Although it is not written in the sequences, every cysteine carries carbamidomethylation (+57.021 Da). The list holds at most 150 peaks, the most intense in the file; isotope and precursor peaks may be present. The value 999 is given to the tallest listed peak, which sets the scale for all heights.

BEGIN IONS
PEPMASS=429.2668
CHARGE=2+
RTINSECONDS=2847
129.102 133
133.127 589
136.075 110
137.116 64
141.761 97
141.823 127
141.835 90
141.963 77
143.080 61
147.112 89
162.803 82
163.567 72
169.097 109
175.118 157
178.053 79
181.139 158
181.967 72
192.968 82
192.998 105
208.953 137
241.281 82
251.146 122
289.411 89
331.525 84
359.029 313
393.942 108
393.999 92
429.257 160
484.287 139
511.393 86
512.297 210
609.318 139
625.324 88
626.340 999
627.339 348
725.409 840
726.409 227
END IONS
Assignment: K(+4.03)VNMISR(+6.02), secure
Modifications: a SILAC label on K1 and a heavy SILAC label on R7 | Calculated monoisotopic mass: 856.5198 Da | Bond coverage: 4 of 6 | Species: Homo sapiens | Observed mass: 856.519 Da | Stretches of unproven order: M4-S6
Interpreted peaks: 181.139 [y1], 251.146 [y2-NH3], 512.297 [y4], 609.318 [y5-NH3], 626.340 [y5], 627.339 [y5 isotope], 725.409 [y6], 726.409 [y6 isotope]

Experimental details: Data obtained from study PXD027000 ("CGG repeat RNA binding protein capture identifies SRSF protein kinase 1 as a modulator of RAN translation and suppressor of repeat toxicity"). Species of origin: Homo sapiens. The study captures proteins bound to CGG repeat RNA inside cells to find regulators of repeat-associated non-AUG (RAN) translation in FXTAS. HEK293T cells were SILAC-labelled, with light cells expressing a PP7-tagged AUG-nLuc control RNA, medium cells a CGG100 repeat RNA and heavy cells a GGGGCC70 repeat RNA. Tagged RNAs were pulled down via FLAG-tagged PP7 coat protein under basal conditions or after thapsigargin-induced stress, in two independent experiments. The sample: strain: HEK293T; material: cells; extract: FLAG pull-down of PP7-tagged RNA. The digestion used trypsin. Measured on Orbitrap Fusion (HCD).